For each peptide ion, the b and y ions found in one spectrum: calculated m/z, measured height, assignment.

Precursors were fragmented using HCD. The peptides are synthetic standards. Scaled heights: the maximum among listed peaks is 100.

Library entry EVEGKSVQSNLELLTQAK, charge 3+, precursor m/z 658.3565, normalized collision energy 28
147.113 17 y1+
218.150 12 y2+
229.118 17 b2+
346.208 10 y3+
447.256 49 y4+
529.759 7 b10++
560.340 63 y5+
586.301 7 b11++
650.823 7 b12++
673.424 100 y6+
707.365 2 b13++
729.378 7 b7+
802.467 95 y7+
808.454 22 y15++
857.436 7 b8+
872.976 49 y16++
915.551 24 y8+
922.510 7 y17++
944.468 5 b9+
1029.594 10 y9+
1058.511 12 b10+
1116.626 17 y10+
1244.684 2 y11+

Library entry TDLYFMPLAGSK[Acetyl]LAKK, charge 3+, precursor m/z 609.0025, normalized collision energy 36
147.113 14 y1+
217.082 69 b2+
275.208 7 y2+
330.166 16 b3+
346.245 8 y3+
422.766 8 y8++
459.329 8 y4+
479.308 4 y9++
527.835 95 y10++
593.355 16 y11++
629.434 4 y5+
640.298 3 b5+
666.889 3 y12++
716.466 9 y6+
773.488 44 y7+
844.525 77 y8+
957.609 28 y9+
1054.662 100 y10+
1185.702 12 y11+
1332.771 7 y12+

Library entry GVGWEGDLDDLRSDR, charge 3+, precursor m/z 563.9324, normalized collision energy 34
157.097 31 b2+
175.119 52 y1+
214.119 10 b3+
267.143 1 y4++
290.146 2 y2+
323.685 100 y5++
377.178 10 y3+
381.199 44 y6++
400.198 4 b4+
438.712 7 y7++
495.254 70 y8++
529.241 2 b5+
552.768 9 y9++
581.278 88 y10++
645.800 94 y11++
738.839 12 y12++
758.339 4 b14++
761.390 2 y6+
767.350 81 y13++

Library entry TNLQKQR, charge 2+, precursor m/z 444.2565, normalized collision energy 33
175.119 38 y1+
216.098 93 b2+
280.169 3 y4++
303.178 34 y2+
329.182 16 b3+
336.711 25 y5++
393.733 30 y6++
431.272 61 y3+
559.331 96 y4+
672.415 100 y5+
786.458 14 y6+

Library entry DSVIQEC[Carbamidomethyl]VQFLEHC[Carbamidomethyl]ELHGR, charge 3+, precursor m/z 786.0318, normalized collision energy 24
175.119 4 y1+
203.066 5 b2+
302.135 54 b3+
369.199 4 y3+
415.219 18 b4+
519.233 4 y8++
543.277 5 b5+
575.775 5 y9++
649.309 7 y10++
672.320 4 b6+
713.338 11 y11++
762.872 7 y12++
771.357 4 y6+
842.888 27 y13++
907.409 73 y14++
908.416 43 y7+
971.438 100 y15++
1027.980 66 y16++
1037.458 4 y8+
1077.515 5 y17++
1121.031 4 y18++
1150.542 2 y9+

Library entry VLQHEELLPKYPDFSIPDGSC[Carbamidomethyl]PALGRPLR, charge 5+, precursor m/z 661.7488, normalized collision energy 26
175.119 1 y1+
440.280 2 y8++
465.910 73 y13+++
481.769 1 b8++
503.605 1 y14+++
520.295 1 y9++
563.811 1 y10++
592.322 24 y11++
599.645 1 b15+++
607.320 1 b5+
649.835 20 y12++
698.362 100 y13++
736.362 3 b6+
749.384 2 y20+++
781.914 3 b13++
849.446 10 b7+
855.448 2 b14++
898.965 5 b15++
955.507 2 b16++
962.531 24 b8+

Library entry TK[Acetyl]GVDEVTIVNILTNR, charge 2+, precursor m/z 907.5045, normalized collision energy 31
175.119 4 y1+
272.160 56 b2+
289.162 5 y2+
329.182 45 b3+
390.210 15 y3+
428.250 17 b4+
503.294 24 y4+
543.277 10 b5+
616.378 9 y5+
672.320 7 b6+
730.421 36 y6+
771.388 5 b7+
829.489 47 y7+
872.436 2 b8+
942.573 28 y8+
985.520 2 b9+
1043.621 100 y9+
1142.689 42 y10+
1271.732 30 y11+
1386.759 68 y12+
1485.827 11 y13+
1525.847 3 b14+
1542.849 75 y14+

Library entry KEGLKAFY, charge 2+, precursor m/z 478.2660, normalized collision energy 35
182.081 100 y1+
258.145 15 b2+
314.195 5 b6++
329.150 50 y2+
387.729 25 b7++
428.250 28 b4+
528.282 25 y4+
556.345 25 b5+
627.382 23 b6+
641.366 3 y5+
698.387 30 y6+
774.451 15 b7+
827.430 30 y7+

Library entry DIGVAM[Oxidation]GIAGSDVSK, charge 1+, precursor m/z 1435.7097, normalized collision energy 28
234.145 6 y2+
286.140 6 b3+
333.213 6 y3+
385.208 6 b4+
448.240 5 y4+
456.245 10 b5+
535.272 12 y5+
592.294 65 y6+
603.281 16 b6+
660.302 21 b7+
663.331 100 y7+
773.386 36 b8+
776.415 15 y8+
833.436 50 y9+
844.423 24 b9+
901.445 9 b10+
980.472 26 y10+
988.477 6 b11+
1051.509 37 y11+
1103.504 16 b12+
1150.577 4 y12+
1202.572 20 b13+
1207.599 25 y13+
1289.604 5 b14+
1320.683 31 y14+

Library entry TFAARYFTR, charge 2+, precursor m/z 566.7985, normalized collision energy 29
175.119 100 y1+
249.123 70 b2+
276.167 11 y2+
320.160 34 b3+
423.235 5 y3+
442.741 16 y7++
516.275 5 y8++
547.299 21 b5+
586.298 43 y4+
710.362 5 b6+
857.430 21 b7+
884.474 4 y7+
958.478 52 b8+

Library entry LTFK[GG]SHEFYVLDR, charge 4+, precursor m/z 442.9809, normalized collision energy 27
175.119 21 y1+
202.119 7 y3++
215.139 14 b2+
251.653 2 y4++
290.146 30 y2+
333.184 1 y5++
403.230 100 y3+
479.243 2 b7++
502.298 17 y4+
518.928 2 y11+++
539.769 2 y8++
552.777 8 b8++
583.285 3 y9++
634.309 11 b9++
665.362 3 y5+
704.354 5 y10++
812.430 2 y6+
1104.547 3 b8+

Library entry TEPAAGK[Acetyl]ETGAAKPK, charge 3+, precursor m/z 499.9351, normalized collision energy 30
147.113 3 y1+
231.098 27 b2+
244.166 20 y2+
286.182 2 y6++
336.706 5 y7++
349.179 3 b7++
372.261 3 y3+
443.298 4 y4+
514.335 3 y5+
514.790 4 y10++
550.309 10 y11++
571.356 13 y6+
585.828 7 y12++
634.354 100 y13++
672.404 8 y7+
697.352 3 b7+
801.446 6 y8+
1028.573 4 y10+
1099.611 4 y11+